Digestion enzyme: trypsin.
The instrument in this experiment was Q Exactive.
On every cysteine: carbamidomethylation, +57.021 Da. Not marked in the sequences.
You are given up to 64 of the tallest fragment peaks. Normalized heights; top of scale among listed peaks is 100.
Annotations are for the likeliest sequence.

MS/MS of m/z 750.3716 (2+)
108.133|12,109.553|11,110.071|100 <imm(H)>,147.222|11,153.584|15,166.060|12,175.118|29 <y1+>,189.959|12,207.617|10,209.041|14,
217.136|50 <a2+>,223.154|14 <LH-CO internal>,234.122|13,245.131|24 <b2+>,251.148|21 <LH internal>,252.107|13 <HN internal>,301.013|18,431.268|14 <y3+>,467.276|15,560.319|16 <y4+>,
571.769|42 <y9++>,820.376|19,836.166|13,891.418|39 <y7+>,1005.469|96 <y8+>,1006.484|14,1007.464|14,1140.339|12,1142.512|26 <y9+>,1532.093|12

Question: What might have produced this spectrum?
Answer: MLLHNAMEEQKR, probability 99%

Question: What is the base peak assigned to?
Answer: m/z 110.071 is imm(H): the immonium ion of histidine.